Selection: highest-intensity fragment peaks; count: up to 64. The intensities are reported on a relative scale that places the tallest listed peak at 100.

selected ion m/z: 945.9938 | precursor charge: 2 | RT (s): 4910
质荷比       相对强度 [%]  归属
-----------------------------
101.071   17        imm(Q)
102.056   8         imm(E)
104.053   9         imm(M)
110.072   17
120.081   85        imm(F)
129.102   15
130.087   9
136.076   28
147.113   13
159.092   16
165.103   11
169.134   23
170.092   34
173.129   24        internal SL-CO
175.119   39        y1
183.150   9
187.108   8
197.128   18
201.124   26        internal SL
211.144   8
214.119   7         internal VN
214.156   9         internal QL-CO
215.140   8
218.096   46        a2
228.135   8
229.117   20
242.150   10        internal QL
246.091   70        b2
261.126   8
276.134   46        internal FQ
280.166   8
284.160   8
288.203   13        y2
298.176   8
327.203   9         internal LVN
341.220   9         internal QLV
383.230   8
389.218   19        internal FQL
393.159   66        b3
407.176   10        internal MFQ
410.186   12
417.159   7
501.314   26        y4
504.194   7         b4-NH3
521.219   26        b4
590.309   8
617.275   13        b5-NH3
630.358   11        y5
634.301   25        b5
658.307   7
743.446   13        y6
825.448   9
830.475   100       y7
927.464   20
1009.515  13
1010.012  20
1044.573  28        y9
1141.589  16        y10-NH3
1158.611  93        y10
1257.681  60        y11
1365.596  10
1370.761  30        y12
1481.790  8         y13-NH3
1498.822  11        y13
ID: NMFQLVNVN(deam)SLENVIR [confident, 98%]
Elemental formula: C82H135N23O26S; Bonds covered: 12 of 15; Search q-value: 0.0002; Protein: Eukaryotic translation initiation factor 3 subunit A (eIF3a, Q9VN25); Taxon: Drosophila melanogaster; Measured neutral mass: 1889.973 Da

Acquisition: The biological material was derived from Drosophila melanogaster. Digestion of the proteins employed trypsin. Tandem mass spectra were obtained on Q Exactive by means of HCD fragmentation.